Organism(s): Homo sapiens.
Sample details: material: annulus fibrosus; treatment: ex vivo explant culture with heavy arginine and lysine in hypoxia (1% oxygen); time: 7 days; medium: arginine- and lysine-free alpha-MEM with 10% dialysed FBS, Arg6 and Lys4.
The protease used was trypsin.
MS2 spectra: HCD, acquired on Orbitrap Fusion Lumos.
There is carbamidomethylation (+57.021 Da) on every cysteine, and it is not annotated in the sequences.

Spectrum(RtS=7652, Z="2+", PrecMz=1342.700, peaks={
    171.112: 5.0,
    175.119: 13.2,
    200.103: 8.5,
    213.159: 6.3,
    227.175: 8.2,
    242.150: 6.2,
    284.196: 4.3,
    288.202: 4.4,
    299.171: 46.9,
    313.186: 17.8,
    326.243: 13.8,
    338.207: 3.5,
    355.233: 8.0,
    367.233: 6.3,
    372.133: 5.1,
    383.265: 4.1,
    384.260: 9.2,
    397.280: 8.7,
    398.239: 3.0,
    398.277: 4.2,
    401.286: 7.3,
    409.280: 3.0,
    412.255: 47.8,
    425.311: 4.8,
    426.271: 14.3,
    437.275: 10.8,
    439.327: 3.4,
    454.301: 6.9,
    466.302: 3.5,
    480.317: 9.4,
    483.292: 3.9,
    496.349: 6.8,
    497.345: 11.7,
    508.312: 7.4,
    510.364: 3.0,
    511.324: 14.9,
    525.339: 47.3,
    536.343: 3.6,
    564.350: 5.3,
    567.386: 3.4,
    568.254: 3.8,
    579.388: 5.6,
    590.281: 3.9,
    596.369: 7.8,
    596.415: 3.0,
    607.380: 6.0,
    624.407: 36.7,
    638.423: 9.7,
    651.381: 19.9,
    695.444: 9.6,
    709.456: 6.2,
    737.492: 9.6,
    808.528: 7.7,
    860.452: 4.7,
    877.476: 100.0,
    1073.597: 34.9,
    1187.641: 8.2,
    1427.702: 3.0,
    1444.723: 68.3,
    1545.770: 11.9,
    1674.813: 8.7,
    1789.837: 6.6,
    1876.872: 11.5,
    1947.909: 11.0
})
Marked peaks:
m/z 175.119: y1 +R
m/z 288.202: y2 +I
m/z 401.286: y3 +L
m/z 564.350: y4 +Y
m/z 651.381: y5 +S
m/z 877.476: y7 +PE
m/z 1073.597: y9 +PV
m/z 1187.641: y10 +N
m/z 1444.723: y12 +PC
m/z 1545.770: y13 +T
m/z 1674.813: y14 +E
m/z 1789.837: y15 +D
m/z 1876.872: y16 +S
m/z 1947.909: y17 +A
m/z 171.112: b2 +VA
m/z 299.171: b3 +Q
m/z 412.255: b4 +L
m/z 525.339: b5 +I
m/z 624.407: b6 +V
m/z 737.492: b7 +I
m/z 808.528: b8 +A
m/z 384.260: y3-NH3
m/z 860.452: y7-NH3
m/z 1427.702: y12-NH3
m/z 508.312: b5-NH3
m/z 607.380: b6-NH3
m/z 497.345: a5
m/z 596.415: a6
m/z 200.103: AQ internal
m/z 213.159: IV internal
m/z 227.175: LI internal
m/z 242.150: QL internal
m/z 284.196: VIA internal
m/z 313.186: AQL internal
m/z 326.243: LIV internal
m/z 355.233: QLI internal
m/z 372.133: PCN internal
m/z 397.280: IVIA internal
m/z 426.271: AQLI internal
m/z 439.327: LIVI internal
m/z 454.301: QLIV internal
m/z 568.254: PCNPV internal
m/z 590.281: PESYL internal
Potential peptides:
* VAQLIVIASDETPCNPVPESYLIR - 99%
Theoretical neutral mass: 2683.3891 Da | Explained intensity: 84% | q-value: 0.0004 | Species: Homo sapiens | Neutral mass: 2683.385 Da | Order not fixed by the main ion series: V1-A2, P13-C14, P16-V17, P18-E19